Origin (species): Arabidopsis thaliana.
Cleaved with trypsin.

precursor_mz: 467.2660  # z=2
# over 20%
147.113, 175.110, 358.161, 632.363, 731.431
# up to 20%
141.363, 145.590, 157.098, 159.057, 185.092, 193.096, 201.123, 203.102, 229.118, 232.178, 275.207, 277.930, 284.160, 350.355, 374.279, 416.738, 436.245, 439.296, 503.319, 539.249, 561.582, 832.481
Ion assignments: 147.113 y1 +K | 275.207 y2 +K | 374.279 y3 +V | 503.319 y4 +E | 632.363 y5 +E | 731.431 y6 +V | 832.481 y7 +T | 416.738 y7^2 | 203.102 b2 +TT | 185.092 b2-H2O | 284.160 b3-H2O | 175.110 a2 | 201.123 int TV | 229.118 int VE | 358.161 int VEE
Rank 1: TTVEEVKK - 99%
Mods: none; Molecular formula: C40H72N10O15; Precursor error: -0.4 ppm; Matched intensity: 79%; Stretches of unproven order: none